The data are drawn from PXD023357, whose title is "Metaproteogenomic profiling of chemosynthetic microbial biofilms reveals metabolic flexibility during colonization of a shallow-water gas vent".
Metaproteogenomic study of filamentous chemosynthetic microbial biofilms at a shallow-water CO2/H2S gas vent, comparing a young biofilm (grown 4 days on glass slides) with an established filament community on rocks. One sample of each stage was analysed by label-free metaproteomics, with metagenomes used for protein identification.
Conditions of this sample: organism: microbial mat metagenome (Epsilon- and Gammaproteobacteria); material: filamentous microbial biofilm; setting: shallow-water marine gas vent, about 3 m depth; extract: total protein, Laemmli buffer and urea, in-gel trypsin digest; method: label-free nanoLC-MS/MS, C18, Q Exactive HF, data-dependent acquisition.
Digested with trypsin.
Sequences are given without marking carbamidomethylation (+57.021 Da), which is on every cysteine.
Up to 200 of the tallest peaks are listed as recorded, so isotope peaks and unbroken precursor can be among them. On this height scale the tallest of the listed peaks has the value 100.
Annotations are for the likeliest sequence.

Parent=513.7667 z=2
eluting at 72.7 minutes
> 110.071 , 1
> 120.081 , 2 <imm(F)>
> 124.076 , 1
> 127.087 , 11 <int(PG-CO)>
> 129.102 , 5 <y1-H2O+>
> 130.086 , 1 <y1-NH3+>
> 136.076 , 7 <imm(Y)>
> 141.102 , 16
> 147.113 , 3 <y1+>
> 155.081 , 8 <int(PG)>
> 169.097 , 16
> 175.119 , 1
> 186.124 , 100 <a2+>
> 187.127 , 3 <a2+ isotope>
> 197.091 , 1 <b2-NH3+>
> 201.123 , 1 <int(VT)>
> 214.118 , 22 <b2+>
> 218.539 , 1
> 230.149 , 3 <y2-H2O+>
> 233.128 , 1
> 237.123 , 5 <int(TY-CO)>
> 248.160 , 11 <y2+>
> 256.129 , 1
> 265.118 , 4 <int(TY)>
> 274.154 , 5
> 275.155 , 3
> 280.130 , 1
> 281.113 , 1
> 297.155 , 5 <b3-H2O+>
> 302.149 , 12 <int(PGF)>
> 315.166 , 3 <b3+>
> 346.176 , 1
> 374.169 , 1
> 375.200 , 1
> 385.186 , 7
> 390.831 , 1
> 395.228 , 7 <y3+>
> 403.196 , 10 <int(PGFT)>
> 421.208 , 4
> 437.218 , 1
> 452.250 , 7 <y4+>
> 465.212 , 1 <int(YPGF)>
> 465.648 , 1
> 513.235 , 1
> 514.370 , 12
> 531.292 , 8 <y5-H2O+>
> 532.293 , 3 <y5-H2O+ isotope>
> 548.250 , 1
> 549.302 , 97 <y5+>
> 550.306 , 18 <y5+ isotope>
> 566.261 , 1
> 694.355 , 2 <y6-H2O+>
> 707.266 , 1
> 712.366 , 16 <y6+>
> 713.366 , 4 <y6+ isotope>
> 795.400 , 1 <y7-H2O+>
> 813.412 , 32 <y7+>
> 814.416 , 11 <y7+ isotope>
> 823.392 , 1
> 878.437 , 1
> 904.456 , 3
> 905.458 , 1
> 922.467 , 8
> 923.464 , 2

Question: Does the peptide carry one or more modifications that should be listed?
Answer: None.

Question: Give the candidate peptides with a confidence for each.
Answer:
- NVTYPGFTK	0.99

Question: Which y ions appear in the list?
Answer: y1, y2, y3, y4, y5, y6 and y7.

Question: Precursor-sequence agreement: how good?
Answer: That is an error of +0.6 ppm, since the calculated m/z is 513.7664.

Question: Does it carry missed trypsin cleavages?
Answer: Zero.